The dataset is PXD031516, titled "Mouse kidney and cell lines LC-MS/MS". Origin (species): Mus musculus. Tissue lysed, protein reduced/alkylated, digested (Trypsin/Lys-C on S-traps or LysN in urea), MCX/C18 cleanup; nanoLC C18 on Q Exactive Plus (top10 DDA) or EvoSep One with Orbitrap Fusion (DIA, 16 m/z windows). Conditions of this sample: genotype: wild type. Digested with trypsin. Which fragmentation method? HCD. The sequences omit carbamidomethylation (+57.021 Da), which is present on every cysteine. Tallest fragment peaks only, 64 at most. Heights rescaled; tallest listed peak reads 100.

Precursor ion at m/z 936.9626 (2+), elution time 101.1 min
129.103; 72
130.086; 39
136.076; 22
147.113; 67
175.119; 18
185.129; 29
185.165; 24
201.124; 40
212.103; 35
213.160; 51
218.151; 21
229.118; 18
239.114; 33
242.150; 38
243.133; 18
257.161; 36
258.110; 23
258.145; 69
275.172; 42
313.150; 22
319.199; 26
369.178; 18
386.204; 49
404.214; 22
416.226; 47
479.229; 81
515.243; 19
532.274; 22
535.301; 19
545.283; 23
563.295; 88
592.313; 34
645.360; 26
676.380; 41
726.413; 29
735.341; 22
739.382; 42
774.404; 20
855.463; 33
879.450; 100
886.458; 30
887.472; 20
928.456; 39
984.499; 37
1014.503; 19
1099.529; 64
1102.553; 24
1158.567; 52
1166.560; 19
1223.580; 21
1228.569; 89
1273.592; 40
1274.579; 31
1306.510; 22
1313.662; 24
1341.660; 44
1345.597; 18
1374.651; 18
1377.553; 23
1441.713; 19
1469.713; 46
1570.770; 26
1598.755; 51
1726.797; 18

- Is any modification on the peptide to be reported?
  No, none.

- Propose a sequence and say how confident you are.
  DIRDLLEEDELQEQK - 0.99

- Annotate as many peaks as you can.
  y(1) 147.11
y(2) 275.17
y(3) 404.21
y(4) 532.27
y(5) 645.36
y(6) 774.40
y(14)^2+ 879.45
b(2) 229.12
b(6) 726.41
b(7) 855.46
b(8) 984.50
b(9) 1099.53
b(10) 1228.57
b(11) 1341.66
b(12) 1469.71
b(13) 1598.76
b(14) 1726.80
y(1)-18 129.10
y(1)-17 130.09
y(2)-18 257.16
y(2)-17 258.15
y(3)-18 386.20
y(4)-17 515.24
a(2) 201.12
a(11) 1313.66
a(12) 1441.71
a(13) 1570.77
prec-17^2+ 928.46
internal LQ 242.15
internal LE 243.13
internal QE 258.11

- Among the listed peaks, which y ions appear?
  y1, y2, y3, y4, y5, y6 and y14.